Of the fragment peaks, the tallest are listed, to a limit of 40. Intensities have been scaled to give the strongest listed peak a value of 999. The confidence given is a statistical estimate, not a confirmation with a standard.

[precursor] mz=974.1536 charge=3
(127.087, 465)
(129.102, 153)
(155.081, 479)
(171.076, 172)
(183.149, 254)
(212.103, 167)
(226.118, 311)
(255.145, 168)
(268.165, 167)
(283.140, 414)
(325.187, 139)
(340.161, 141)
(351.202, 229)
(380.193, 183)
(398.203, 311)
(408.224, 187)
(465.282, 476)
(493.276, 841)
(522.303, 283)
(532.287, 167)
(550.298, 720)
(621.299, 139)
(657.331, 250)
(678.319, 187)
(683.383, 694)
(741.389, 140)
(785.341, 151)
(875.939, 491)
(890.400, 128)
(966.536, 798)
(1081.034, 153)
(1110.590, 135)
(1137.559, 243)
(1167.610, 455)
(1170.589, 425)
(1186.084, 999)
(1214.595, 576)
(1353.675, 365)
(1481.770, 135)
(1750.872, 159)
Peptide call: GPAGPIGPP[Oxidation]GPAGQPGDKGEGGSP[Oxidation]GLP[Oxidation]GIAGPR
Confidence: speculative, 35%
Alternatives: other - fair, 65%
Explained peaks: y7 683.383, y10 966.536, y12 1110.590, y13 1167.610, y15 1353.675, y16 1481.770, y16++ 741.389, y19 1750.872, y19++ 875.939, y24++ 1081.034, y25++ 1137.559, y26++ 1186.084, y27++ 1214.595, b2 155.081, b3 226.118, b4 283.140, b5 380.193, b6 493.276, b7 550.298, b14 1170.589, y2-NH3 255.145, b7-H2O 532.287, a2 127.087, a6 465.282, a7 522.303, int. P[Oxidation]G 171.076, int. GPI 268.165, int. GPIG 325.187, int. GQPG 340.161, int. PGDK 398.203

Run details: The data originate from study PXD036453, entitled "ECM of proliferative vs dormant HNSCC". The study covers Homo sapiens and Mus musculus. Sample conditions: strain: HEp3; material: tumor xenograft; health: head and neck squamous cell carcinoma; tumor state: proliferative; extract: decellularized ECM-enriched insoluble fraction. Proteins were cut into peptides with trypsin. Measurements were performed with LTQ Orbitrap Velos as the instrument.